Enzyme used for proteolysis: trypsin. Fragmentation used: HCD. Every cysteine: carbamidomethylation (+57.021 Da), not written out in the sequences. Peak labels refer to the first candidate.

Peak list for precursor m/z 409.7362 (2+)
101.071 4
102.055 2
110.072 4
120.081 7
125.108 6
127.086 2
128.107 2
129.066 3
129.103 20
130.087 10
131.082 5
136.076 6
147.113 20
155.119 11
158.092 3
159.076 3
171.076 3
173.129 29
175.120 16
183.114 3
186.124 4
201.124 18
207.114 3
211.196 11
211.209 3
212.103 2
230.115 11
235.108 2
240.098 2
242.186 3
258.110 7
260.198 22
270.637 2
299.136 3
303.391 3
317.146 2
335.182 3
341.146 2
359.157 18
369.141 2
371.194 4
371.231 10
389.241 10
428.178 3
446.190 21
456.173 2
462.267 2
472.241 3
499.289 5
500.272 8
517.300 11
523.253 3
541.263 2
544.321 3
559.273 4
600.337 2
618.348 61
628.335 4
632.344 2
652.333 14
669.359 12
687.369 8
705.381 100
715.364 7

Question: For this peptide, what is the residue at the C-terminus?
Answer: Lysine (K)

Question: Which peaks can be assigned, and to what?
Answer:
147.113 y1 +K
260.198 y2 +I
389.241 y3 +E
517.300 y4 +Q
618.348 y5 +T
705.381 y6 +S
201.124 b2 +LS
559.273 b5 +TQE
129.103 y1-H2O
130.087 y1-NH3
242.186 y2-H2O
371.231 y3-H2O
499.289 y4-H2O
500.272 y4-NH3
600.337 y5-H2O
687.369 y6-H2O
183.114 b2-H2O
541.263 b5-H2O
173.129 a2
212.103 int. TQ-H2O
230.115 int. TQ
240.098 int. QE-H2O
258.110 int. QE
299.136 int. STQ-H2O
317.146 int. STQ
341.146 int. TQE-H2O
359.157 int. TQE
371.194 int. QEI
446.190 int. STQE
472.241 int. TQEI
101.071 imm(Q)
102.055 imm(E)

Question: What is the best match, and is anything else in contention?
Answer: LSTQEIK (99%)

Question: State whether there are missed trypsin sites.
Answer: None.

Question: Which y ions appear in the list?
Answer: y1, y2, y3, y4, y5 and y6.

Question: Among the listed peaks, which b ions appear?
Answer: b2 and b5.

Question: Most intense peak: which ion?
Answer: Ion: y6. m/z: 705.381. Corresponds to the last 6 residues (STQEIK), charge 1+.